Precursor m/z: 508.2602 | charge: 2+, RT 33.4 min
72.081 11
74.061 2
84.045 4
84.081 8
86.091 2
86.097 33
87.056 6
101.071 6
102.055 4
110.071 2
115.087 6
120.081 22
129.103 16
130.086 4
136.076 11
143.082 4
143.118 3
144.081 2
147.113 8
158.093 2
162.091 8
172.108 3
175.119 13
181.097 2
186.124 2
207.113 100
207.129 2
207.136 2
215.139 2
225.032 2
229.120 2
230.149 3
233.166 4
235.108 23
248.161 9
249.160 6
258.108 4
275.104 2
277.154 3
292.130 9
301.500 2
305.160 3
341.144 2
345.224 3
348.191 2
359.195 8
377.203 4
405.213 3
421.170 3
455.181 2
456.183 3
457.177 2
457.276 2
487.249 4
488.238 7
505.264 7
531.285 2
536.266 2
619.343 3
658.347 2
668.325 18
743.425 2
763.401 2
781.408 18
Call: SFLYQETK
Assignment confidence: 0.99
Precursor error: +3.6 ppm | Explained intensity: 76% | Backbone bonds with an ion: 6 of 7 | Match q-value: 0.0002 | Species: Streptomyces peucetius | Neutral mass: 1014.506 Da | Order not shown by the fragments: S1-F2
Fragment matches:
72.081 11 unknown
74.061 2 immonium T
84.045 4 immonium E-18
84.081 8 immonium K-17
86.091 2 unknown
86.097 33 immonium L/I
87.056 6 unknown
101.071 6 immonium Q
102.055 4 immonium E
110.071 2 unknown
115.087 6 unknown
120.081 22 immonium F
129.103 16 y1-18
130.086 4 y1-17
136.076 11 immonium Y
143.082 4 unknown
143.118 3 unknown
144.081 2 unknown
147.113 8 y1
158.093 2 unknown
162.091 8 unknown
172.108 3 unknown
175.119 13 unknown
181.097 2 unknown
186.124 2 unknown
207.113 100 a2
207.129 2 unknown
207.136 2 unknown
215.139 2 unknown
225.032 2 unknown
229.120 2 unknown
230.149 3 y2-18
233.166 4 unknown
235.108 23 b2
248.161 9 y2
249.160 6 internal LY-28
258.108 4 internal QE
275.104 2 unknown
277.154 3 internal LY
292.130 9 internal YQ
301.500 2 unknown
305.160 3 unknown
341.144 2 unknown
345.224 3 unknown
348.191 2 b3
359.195 8 y3-18
377.203 4 y3
405.213 3 internal LYQ
421.170 3 internal YQE
455.181 2 unknown
456.183 3 unknown
457.177 2 unknown
457.276 2 unknown
487.249 4 y4-18
488.238 7 y4-17
505.264 7 y4
531.285 2 unknown
536.266 2 unknown
619.343 3 unknown
658.347 2 unknown
668.325 18 y5
743.425 2 unknown
763.401 2 y6-18
781.408 18 y6

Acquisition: Sample: Streptomyces peucetius subsp. caesius. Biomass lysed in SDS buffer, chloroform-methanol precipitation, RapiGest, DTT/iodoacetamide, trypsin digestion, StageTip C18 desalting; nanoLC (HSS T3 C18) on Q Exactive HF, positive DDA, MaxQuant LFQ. Digest: trypsin. Instrument: Q Exactive HF; fragmentation: HCD.